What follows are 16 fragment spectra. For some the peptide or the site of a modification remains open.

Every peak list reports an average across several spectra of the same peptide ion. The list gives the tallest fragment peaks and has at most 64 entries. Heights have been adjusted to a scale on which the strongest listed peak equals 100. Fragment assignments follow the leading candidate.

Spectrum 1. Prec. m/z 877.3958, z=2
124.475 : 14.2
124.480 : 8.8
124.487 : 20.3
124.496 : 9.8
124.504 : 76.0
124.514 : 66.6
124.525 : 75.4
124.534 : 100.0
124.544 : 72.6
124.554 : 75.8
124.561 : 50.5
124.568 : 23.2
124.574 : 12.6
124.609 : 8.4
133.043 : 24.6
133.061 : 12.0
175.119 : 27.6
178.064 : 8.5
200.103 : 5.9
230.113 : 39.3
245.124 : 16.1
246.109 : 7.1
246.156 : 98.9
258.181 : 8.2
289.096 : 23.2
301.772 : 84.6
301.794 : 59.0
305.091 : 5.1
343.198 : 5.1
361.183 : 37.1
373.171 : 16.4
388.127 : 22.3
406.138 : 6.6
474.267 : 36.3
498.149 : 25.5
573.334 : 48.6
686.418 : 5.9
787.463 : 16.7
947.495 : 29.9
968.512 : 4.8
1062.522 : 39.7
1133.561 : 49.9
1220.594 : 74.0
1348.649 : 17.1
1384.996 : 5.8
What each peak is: 175.119 [y1], 246.156 [y2], 361.183 [y3], 474.267 [y4], 573.334 [y5], 686.418 [y6], 787.463 [y7], 947.495 [y8], 1062.522 [y9], 1133.561 [y10], 1220.594 [y11], 1348.649 [y12], 246.109 [b3], 406.138 [b4], 388.127 [b4-H2O], 133.043 [C(cam) immonium]
Sequence: SGTC(+57.02)QSADC(+57.02)TIVLDAR (99%)
Calculated monoisotopic mass: 1752.7771 Da
Bond coverage: 13 of 15
Taxon: Escherichia coli

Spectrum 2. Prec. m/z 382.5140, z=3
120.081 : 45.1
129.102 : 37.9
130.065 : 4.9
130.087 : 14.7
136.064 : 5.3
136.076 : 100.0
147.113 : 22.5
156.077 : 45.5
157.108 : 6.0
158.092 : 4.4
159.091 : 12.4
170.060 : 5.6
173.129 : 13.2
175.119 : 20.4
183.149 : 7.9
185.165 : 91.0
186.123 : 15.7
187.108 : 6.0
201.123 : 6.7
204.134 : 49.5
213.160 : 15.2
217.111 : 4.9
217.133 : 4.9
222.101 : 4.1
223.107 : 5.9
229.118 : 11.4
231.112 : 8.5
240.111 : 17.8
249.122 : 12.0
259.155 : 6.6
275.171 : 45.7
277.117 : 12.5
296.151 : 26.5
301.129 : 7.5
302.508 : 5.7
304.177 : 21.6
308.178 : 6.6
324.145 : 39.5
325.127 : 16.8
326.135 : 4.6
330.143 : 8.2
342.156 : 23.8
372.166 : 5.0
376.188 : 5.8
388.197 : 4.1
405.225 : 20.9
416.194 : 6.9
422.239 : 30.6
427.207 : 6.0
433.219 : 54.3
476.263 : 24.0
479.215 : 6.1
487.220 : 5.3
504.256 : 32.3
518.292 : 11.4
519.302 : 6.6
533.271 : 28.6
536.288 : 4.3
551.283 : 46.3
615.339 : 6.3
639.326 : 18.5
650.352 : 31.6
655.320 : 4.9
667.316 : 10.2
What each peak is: 156.077 [y1], 342.156 [y2], 479.215 [y3], 240.111 [y3^2], 304.177 [b2], 433.219 [b3], 217.111 [b3^2], 504.256 [b4], 667.316 [b5], 324.145 [y2-H2O], 416.194 [b3-NH3], 405.225 [a3], 476.263 [a4], 639.326 [a5], 372.166 [int. AYH], 120.081 [F immonium], 136.076 [Y immonium], 159.091 [W immonium]
Sequence: RFEAYHWH (99%)
Calculated monoisotopic mass: 1144.5203 Da
Bond coverage: 6 of 7
Taxon: Escherichia coli

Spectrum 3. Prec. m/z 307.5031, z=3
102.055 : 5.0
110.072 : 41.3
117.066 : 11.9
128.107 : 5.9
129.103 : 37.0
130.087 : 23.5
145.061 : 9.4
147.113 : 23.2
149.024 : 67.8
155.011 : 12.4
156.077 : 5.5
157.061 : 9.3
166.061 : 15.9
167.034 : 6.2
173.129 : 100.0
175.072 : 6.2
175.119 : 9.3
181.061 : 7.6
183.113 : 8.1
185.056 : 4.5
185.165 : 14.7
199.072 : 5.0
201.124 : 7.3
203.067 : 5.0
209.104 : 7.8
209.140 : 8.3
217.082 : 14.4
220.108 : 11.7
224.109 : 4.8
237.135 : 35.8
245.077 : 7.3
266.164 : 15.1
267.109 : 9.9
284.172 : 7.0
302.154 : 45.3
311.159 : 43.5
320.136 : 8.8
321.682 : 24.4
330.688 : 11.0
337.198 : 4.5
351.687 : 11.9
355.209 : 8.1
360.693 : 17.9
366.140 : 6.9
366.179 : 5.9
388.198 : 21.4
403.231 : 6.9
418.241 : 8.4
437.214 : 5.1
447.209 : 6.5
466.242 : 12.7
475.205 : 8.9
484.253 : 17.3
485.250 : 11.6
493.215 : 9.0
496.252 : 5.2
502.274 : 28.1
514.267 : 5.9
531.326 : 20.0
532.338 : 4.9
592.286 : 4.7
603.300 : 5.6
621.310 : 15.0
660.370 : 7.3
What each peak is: 147.113 [y1], 284.172 [y2], 355.209 [y3], 484.253 [y4], 621.310 [y5], 311.159 [y5^2], 360.693 [y6^2], 201.124 [b2], 129.103 [y1-H2O], 130.087 [y1-NH3], 266.164 [y2-H2O], 337.198 [y3-H2O], 466.242 [y4-H2O], 603.300 [y5-H2O], 302.154 [y5-H2O^2], 351.687 [y6-H2O^2], 183.113 [b2-H2O], 173.129 [a2], 209.104 [int. AH], 209.140 [int. VH-CO], 237.135 [int. VH], 267.109 [int. HE], 366.179 [int. VHE], 437.214 [int. VHEA], 475.205 [int. HEAH], 102.055 [E immonium], 110.072 [H immonium], 485.250 [y4 isotope]
Sequence: SLVHEAHK (99%)
Calculated monoisotopic mass: 919.4876 Da
Bond coverage: 6 of 7
Taxon: Escherichia coli

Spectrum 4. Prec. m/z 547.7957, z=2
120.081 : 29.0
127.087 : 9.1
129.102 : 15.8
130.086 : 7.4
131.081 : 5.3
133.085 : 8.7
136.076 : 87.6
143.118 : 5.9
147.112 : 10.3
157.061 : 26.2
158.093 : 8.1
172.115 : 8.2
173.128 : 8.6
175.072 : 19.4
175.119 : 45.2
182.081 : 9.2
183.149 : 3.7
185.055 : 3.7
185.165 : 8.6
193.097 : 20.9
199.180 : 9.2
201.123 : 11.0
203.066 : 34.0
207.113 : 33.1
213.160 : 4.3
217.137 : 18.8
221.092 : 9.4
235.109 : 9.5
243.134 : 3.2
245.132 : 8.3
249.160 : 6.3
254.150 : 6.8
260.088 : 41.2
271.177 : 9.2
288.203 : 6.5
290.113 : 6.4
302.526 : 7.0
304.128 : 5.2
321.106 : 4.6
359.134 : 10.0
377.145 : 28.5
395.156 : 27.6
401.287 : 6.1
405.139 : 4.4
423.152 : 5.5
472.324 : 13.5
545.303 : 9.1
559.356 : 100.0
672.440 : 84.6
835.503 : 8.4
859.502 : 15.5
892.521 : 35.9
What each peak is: 175.119 [y1], 288.203 [y2], 401.287 [y3], 472.324 [y4], 559.356 [y5], 672.440 [y6], 835.503 [y7], 892.521 [y8], 203.066 [b2], 260.088 [b3], 423.152 [b4], 158.093 [y1-NH3], 271.177 [y2-NH3], 185.055 [b2-H2O], 405.139 [b4-H2O], 175.072 [a2], 395.156 [a4], 173.128 [int. IS-CO], 193.097 [int. GY-CO], 201.123 [int. IS], 221.092 [int. GY], 136.076 [Y immonium]
Sequence: SDGYISALLR (99%)
Calculated monoisotopic mass: 1093.5768 Da
Bond coverage: 8 of 9
Taxon: Escherichia coli

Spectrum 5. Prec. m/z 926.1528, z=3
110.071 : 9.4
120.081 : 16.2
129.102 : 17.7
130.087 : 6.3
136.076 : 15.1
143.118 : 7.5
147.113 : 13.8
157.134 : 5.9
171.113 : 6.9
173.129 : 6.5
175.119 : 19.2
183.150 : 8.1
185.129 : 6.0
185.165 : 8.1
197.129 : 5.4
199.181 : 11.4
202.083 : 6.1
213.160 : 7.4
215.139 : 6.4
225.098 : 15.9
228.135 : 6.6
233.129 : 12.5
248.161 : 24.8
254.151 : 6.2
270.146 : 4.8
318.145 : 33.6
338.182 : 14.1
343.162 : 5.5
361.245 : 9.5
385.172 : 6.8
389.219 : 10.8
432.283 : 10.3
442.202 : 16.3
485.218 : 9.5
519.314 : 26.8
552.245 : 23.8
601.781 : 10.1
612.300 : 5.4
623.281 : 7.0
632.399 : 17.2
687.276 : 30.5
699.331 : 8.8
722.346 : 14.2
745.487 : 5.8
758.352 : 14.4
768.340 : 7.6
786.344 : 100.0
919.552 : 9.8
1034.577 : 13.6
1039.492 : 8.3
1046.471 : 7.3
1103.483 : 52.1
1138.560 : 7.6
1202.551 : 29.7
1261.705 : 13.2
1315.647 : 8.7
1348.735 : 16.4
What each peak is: 147.113 [y1], 248.161 [y2], 361.245 [y3], 432.283 [y4], 519.314 [y5], 632.399 [y6], 745.487 [y7], 919.552 [y9], 1034.577 [y10], 1261.705 [y13], 1348.735 [y14], 225.098 [b2], 338.182 [b3], 485.218 [b4], 687.276 [b6], 786.344 [b7], 442.202 [b8^2], 1046.471 [b9], 1103.483 [b10], 552.245 [b10^2], 1202.551 [b11], 601.781 [b11^2], 1315.647 [b12], 129.102 [y1-H2O], 130.087 [y1-NH3], 623.281 [b6-CH4SO], 722.346 [b7-CH4SO], 768.340 [b7-H2O], 1039.492 [b10-CH4SO], 1138.560 [b11-CH4SO], 758.352 [a7], 143.118 [int. GL-CO], 157.134 [int. AI-CO], 171.113 [int. GL], 185.129 [int. AI], 185.165 [int. VL-CO], 197.129 [int. VP], 202.083 [int. SGG], 213.160 [int. VL], 215.139 [int. IT], 228.135 [int. GGL], 318.145 [int. PYG], 343.162 [int. GGLD], 110.071 [H immonium], 136.076 [Y immonium]
Sequence: SHLM(+15.99)SDVPYGVLLSGGLDSSIISAITK (99%)
Calculated monoisotopic mass: 2775.4364 Da
Bond coverage: 21 of 26
Taxon: Escherichia coli

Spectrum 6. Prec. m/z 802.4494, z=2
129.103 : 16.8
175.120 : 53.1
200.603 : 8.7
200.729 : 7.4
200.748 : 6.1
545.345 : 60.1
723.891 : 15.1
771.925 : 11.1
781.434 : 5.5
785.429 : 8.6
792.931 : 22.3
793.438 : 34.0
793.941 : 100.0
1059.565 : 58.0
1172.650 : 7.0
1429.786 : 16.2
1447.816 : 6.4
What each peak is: 175.120 [y1], 545.345 [y4], 1059.565 [b9], 1172.650 [b10], 1429.786 [b12], 785.429 [b6-NH3], 793.941 [p-NH3^2]
Sequence: RLYQQLAADLKER (90%)
Calculated monoisotopic mass: 1602.8842 Da
Bond coverage: 3 of 12
Taxon: Escherichia coli

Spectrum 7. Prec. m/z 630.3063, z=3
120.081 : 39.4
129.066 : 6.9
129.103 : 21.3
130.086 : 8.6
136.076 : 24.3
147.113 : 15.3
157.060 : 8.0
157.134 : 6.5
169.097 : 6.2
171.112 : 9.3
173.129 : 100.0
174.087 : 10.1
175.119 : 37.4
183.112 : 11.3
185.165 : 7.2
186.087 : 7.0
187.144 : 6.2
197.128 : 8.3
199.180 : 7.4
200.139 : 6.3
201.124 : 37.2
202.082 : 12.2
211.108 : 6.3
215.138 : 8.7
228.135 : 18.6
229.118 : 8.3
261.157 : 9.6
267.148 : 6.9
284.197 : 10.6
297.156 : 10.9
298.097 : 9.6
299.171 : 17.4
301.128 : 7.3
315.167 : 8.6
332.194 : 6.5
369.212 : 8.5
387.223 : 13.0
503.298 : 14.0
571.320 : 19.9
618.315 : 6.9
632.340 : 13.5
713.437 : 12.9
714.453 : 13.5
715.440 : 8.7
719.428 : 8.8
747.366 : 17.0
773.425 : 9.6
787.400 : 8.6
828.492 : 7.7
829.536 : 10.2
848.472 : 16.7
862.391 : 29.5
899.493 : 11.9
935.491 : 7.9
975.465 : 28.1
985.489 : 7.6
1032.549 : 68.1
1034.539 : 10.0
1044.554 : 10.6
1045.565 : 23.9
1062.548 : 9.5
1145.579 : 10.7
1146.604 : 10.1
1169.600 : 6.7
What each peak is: 175.119 [y1], 503.298 [y4], 618.315 [y5], 935.491 [y8], 1032.549 [y9], 1169.600 [y10], 201.124 [b2], 183.112 [b2-H2O], 173.129 [a2], 120.081 [F immonium]
Sequence: SLEVMC(+57.02)HPAFVDNTIR (90%)
Calculated monoisotopic mass: 1887.8971 Da
Bond coverage: 7 of 15

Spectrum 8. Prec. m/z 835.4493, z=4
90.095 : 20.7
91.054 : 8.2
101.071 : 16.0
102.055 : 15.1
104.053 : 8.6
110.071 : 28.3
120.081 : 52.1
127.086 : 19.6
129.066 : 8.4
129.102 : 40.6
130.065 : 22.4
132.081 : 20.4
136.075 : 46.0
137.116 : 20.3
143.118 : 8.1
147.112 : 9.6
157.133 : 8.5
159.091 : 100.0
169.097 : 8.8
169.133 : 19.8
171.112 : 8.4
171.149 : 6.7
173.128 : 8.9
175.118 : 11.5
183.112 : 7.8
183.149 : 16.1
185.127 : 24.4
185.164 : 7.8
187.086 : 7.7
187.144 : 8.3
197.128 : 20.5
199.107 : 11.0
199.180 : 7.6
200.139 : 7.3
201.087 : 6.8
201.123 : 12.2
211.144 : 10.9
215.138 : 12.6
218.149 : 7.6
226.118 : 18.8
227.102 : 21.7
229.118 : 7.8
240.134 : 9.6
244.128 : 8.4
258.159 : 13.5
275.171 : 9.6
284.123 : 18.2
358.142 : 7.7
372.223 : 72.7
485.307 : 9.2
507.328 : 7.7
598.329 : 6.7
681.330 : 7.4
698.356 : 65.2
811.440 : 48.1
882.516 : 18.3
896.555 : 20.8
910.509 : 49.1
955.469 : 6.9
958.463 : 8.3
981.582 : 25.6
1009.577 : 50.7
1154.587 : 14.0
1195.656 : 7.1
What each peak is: 147.112 [y1], 218.149 [y2], 275.171 [y3], 372.223 [y4], 485.307 [y5], 896.555 [y9], 698.356 [b6], 811.440 [b7], 910.509 [b8], 1009.577 [b9], 1195.656 [b10], 598.329 [b10^2], 129.102 [y1-H2O], 200.139 [y2-H2O], 201.123 [y2-NH3], 127.086 [b2-NH3^2], 681.330 [b6-NH3], 882.516 [a8], 981.582 [a9], 129.066 [int. GA], 169.133 [int. PV-CO], 183.149 [int. LP-CO], 197.128 [int. PV], 199.107 [int. PE-CO], 201.087 [int. EA], 211.144 [int. LP], 226.118 [int. PGA], 227.102 [int. PE], 229.118 [int. DL], 284.123 [int. GPE], 358.142 [int. PEM], 101.071 [Q immonium], 102.055 [E immonium], 104.053 [M immonium], 120.081 [F immonium], 159.091 [W immonium]
Sequence: RLQNADLVVWVGPEMEAFMQKPVSKLPGAK (90%)
Calculated monoisotopic mass: 3337.7679 Da
Bond coverage: 11 of 29
Taxon: Escherichia coli

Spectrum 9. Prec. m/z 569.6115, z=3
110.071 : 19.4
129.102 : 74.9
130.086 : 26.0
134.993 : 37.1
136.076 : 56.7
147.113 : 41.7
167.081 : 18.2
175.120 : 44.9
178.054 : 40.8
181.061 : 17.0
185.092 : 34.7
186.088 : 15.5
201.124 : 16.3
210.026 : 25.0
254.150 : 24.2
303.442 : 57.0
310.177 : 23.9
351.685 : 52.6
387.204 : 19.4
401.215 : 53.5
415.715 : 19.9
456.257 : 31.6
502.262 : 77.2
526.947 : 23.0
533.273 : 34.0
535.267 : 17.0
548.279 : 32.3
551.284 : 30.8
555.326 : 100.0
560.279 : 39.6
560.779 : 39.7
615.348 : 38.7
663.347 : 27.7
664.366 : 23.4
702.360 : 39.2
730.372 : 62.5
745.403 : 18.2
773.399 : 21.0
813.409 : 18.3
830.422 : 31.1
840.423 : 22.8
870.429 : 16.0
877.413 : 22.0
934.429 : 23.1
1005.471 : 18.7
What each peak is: 175.120 [y1], 401.215 [y3], 502.262 [y4], 615.348 [y5], 730.372 [y6], 877.413 [y7], 934.429 [y8], 1005.471 [y9], 456.257 [b4], 555.326 [b5], 702.360 [b6], 351.685 [b6^2], 773.399 [b7], 387.204 [b7^2], 830.422 [b8], 415.715 [b8^2], 813.409 [y7-CH4SO], 870.429 [y8-CH4SO], 745.403 [a7], 548.279 [p-CH4SO^3]
Sequence: RVEAVM(+15.99)AGM(+15.99)DITPER (99%)
Calculated monoisotopic mass: 1705.8127 Da
Bond coverage: 10 of 14
Taxon: Escherichia coli

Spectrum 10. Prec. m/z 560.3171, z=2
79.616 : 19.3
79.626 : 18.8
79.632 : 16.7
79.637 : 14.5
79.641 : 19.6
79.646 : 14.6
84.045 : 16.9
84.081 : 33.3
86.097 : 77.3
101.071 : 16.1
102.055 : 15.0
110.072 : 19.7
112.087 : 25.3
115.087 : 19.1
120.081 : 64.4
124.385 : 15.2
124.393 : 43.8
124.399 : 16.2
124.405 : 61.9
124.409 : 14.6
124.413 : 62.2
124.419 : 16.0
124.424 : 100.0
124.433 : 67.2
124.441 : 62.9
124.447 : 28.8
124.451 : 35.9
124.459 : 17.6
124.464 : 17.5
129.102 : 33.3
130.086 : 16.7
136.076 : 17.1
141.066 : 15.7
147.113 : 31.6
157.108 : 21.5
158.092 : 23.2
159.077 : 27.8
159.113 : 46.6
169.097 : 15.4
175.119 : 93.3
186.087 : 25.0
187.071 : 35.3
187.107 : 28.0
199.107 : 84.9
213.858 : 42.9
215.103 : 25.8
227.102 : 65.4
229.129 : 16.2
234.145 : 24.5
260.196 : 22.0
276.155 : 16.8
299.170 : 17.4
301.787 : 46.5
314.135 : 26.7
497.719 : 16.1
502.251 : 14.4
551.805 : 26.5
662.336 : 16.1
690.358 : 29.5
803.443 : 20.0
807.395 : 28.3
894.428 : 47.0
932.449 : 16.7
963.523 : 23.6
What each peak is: 175.119 [y1], 963.523 [y8], 690.358 [b5], 803.443 [b6], 157.108 [y1-H2O], 158.092 [y1-NH3], 229.129 [y2-NH3], 551.805 [p-NH3^2], 84.045 [E-H2O immonium], 86.097 [L/I immonium], 101.071 [Q immonium], 102.055 [E immonium], 112.087 [R-NH3 immonium], 136.076 [Y immonium]
Sequence: RYEQLLAAR (99%)
Calculated monoisotopic mass: 1118.6196 Da
Bond coverage: 4 of 8
Taxon: Escherichia coli

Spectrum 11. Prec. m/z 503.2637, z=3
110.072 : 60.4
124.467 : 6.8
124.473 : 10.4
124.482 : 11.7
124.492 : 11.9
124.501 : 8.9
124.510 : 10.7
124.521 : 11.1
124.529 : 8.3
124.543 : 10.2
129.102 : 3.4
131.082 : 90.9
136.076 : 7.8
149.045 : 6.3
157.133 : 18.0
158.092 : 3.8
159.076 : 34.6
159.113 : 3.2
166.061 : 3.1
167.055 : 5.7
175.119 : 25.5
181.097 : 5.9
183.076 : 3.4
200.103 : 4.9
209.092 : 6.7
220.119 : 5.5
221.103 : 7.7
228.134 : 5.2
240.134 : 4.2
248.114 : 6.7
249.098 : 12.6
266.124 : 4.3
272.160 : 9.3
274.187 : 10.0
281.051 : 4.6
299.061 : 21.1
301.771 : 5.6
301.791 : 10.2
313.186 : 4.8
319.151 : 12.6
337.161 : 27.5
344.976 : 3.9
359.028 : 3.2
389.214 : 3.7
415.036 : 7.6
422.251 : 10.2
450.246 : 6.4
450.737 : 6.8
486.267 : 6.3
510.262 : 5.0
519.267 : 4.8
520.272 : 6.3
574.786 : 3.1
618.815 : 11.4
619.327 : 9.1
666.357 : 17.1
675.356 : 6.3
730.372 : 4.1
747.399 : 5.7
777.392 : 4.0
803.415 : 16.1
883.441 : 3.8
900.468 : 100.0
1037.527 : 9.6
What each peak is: 175.119 [y1], 666.357 [y5], 803.415 [y6], 900.468 [y7], 450.737 [y7^2], 1037.527 [y8], 519.267 [y8^2], 618.815 [y10^2], 675.356 [y11^2], 159.076 [b2], 272.160 [b3], 158.092 [y1-NH3], 486.267 [y4-NH3], 883.441 [y7-NH3], 510.262 [y8-H2O^2], 574.786 [y9-NH3^2], 131.082 [a2], 200.103 [int. AQ], 266.124 [int. QH], 313.186 [int. IAQ], 337.161 [int. AQH], 450.246 [int. IAQH], 110.072 [H immonium], 136.076 [Y immonium], 619.327 [y10^2 isotope]
Sequence: SAIAQHPHYNTIR (99%)
Calculated monoisotopic mass: 1506.7692 Da
Bond coverage: 7 of 12
Taxon: Escherichia coli

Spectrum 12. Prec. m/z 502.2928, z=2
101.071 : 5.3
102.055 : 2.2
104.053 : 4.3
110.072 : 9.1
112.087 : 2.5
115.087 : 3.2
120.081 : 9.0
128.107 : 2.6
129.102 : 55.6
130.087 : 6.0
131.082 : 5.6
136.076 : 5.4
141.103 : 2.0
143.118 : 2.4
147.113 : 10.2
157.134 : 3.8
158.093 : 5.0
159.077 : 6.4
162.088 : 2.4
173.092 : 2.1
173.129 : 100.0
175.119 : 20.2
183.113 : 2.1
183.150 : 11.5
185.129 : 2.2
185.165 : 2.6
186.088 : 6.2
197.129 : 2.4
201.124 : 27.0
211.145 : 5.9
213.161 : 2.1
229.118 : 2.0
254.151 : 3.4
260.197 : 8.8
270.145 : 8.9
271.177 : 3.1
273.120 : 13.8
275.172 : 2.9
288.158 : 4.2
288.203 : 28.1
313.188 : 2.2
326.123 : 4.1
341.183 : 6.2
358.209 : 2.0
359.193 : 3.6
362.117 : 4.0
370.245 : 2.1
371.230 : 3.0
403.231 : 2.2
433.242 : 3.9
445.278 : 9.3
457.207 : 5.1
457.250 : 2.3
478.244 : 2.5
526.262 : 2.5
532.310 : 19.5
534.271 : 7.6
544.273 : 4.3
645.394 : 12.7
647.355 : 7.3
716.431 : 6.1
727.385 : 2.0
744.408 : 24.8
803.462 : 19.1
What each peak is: 147.113 [y1], 260.197 [y2], 445.278 [y4], 532.310 [y5], 645.394 [y6], 716.431 [y7], 803.462 [y8], 201.124 [b2], 288.158 [b3], 359.193 [b4], 129.102 [y1-H2O], 130.087 [y1-NH3], 370.245 [y3-H2O], 371.230 [y3-NH3], 183.113 [b2-H2O], 270.145 [b3-H2O], 341.183 [b4-H2O], 173.129 [a2], 131.082 [int. SA-CO], 157.134 [int. AL-CO], 158.093 [int. GQ-CO], 159.077 [int. SA], 185.129 [int. AL], 186.088 [int. GQ], 273.120 [int. SGQ], 101.071 [Q immonium]
Sequence: SLSALSGQIK (99%)
Calculated monoisotopic mass: 1002.5710 Da
Bond coverage: 7 of 9
Taxon: Escherichia coli

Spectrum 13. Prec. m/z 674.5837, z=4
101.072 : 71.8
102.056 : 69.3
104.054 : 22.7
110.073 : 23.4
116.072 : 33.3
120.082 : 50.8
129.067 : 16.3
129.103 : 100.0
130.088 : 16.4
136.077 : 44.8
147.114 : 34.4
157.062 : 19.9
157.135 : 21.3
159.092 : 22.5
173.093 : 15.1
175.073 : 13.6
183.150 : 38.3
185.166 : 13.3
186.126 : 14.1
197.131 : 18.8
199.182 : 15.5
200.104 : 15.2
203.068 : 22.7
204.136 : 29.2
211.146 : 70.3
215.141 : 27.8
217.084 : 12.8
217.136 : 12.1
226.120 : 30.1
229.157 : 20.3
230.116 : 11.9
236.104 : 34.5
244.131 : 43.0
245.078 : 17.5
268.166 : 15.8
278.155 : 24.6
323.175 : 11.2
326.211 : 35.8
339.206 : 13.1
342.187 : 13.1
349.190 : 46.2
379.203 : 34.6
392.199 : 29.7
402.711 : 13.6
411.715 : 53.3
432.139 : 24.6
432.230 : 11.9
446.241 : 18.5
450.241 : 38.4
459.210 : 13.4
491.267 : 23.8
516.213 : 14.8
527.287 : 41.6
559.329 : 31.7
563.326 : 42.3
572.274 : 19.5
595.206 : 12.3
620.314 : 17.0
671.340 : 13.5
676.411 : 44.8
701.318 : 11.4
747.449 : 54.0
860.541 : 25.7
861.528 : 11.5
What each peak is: 147.114 [y1], 278.155 [y2], 379.203 [y3], 450.241 [y4], 563.326 [y5], 676.411 [y6], 747.449 [y7], 860.541 [y8], 203.068 [b2], 432.139 [b4], 595.206 [b5], 129.103 [y1-H2O], 130.088 [y1-NH3], 432.230 [y4-H2O], 175.073 [a2], 101.072 [Q immonium], 102.056 [E immonium], 104.054 [M immonium], 136.077 [Y immonium]
Sequence: SDNDYAQLVKDVN(+0.98)DEQLALIATMK (95%)
Calculated monoisotopic mass: 2694.3058 Da
Bond coverage: 11 of 23
Taxon: Escherichia coli

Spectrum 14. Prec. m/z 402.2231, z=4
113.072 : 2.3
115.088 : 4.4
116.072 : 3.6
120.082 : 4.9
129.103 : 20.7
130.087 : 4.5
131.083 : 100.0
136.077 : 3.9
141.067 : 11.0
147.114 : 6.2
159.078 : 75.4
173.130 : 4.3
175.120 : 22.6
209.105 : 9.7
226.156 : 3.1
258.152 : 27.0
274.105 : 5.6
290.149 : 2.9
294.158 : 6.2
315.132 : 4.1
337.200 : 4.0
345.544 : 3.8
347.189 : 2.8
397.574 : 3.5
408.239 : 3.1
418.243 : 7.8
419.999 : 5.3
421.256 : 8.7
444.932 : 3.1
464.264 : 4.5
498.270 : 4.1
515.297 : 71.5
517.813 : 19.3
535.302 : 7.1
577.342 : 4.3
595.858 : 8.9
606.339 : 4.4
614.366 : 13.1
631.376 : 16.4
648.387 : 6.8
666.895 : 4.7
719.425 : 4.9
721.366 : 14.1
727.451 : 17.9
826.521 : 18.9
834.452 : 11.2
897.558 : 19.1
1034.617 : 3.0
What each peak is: 175.120 [y1], 290.149 [y2], 418.243 [y3], 515.297 [y4], 258.152 [y4^2], 614.366 [y5], 727.451 [y6], 826.521 [y7], 897.558 [y8], 1034.617 [y9], 517.813 [y9^2], 345.544 [y9^3], 595.858 [y11^2], 397.574 [y11^3], 631.376 [y12^2], 421.256 [y12^3], 666.895 [y13^2], 444.932 [y13^3], 159.078 [b2], 274.105 [b3], 498.270 [y4-NH3], 141.067 [b2-H2O], 131.083 [a2], 209.105 [int. HA], 226.156 [int. PK], 294.158 [int. GVH], 315.132 [int. DAAG]
Sequence: SADAAGVHAVIVPKDR (99%)
Calculated monoisotopic mass: 1604.8635 Da
Bond coverage: 13 of 15
Taxon: Escherichia coli

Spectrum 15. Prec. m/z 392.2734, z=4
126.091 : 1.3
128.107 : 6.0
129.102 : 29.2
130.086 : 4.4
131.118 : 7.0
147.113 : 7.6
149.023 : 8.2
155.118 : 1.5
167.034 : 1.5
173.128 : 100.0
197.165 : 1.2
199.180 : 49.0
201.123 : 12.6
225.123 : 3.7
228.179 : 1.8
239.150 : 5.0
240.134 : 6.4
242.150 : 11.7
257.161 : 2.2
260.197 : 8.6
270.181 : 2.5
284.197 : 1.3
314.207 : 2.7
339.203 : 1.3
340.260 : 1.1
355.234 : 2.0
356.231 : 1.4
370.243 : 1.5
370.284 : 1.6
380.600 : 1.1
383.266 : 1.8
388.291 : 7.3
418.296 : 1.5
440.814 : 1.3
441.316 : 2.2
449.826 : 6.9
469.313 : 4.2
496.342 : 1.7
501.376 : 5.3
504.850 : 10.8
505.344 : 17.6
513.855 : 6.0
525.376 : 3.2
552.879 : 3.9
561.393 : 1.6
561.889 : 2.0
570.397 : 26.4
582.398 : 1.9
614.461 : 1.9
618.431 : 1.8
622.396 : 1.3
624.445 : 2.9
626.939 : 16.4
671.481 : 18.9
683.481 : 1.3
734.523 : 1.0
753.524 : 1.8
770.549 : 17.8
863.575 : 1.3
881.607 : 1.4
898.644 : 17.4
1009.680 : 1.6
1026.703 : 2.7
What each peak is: 147.113 [y1], 260.197 [y2], 388.291 [y3], 501.376 [y4], 614.461 [y5], 671.481 [y6], 770.549 [y7], 898.644 [y8], 449.826 [y8^2], 1026.703 [y9], 513.855 [y9^2], 570.397 [y10^2], 380.600 [y10^3], 626.939 [y11^2], 418.296 [y11^3], 683.481 [y12^2], 201.123 [b2], 314.207 [b3], 129.102 [y1-H2O], 130.086 [y1-NH3], 370.284 [y3-H2O], 753.524 [y7-NH3], 441.316 [y8-NH3^2], 1009.680 [y9-NH3], 505.344 [y9-NH3^2], 561.889 [y10-NH3^2], 618.431 [y11-NH3^2], 173.128 [a2], 242.150 [int. LQ], 257.161 [int. QK], 270.181 [int. VGL], 284.197 [int. GLI], 340.260 [int. LLL], 355.234 [int. LLQ], 356.231 [int. QKV], 370.243 [int. LQK], 383.266 [int. VGLI], 469.313 [int. LQKV]
Sequence: SLLLLQKVGLIKLK (99%)
Calculated monoisotopic mass: 1565.0644 Da
Bond coverage: 12 of 13
Taxon: Escherichia coli

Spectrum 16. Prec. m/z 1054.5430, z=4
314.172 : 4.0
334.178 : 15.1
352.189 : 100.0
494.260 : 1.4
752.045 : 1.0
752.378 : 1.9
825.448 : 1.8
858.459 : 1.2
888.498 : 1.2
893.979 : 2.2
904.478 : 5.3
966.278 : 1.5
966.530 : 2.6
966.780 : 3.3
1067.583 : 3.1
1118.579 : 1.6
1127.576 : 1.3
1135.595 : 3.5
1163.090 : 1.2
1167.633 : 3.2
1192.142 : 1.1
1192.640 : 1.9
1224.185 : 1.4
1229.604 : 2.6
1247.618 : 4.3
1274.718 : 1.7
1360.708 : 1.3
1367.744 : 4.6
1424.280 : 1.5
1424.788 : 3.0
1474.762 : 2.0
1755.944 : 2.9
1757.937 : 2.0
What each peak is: 352.189 [y6^2], 1127.576 [b20^2], 752.045 [b20^3], 1163.090 [b21^2], 1118.579 [b20-H2O^2], 314.172 [int. EAL], 752.378 [b20^3 isotope]
Sequence: RLSAC(+57.02)HNVLFTGHQAFLTAEALTSISQTTLQN(+0.98)LSNLEK (25%) / RLSAC(+57.02)HNVLFTGHQAFLTAEALTSISQTTLQNLSN(+0.98)LEK (25%)

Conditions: Source organism: Escherichia coli. Fragment ions were generated by HCD.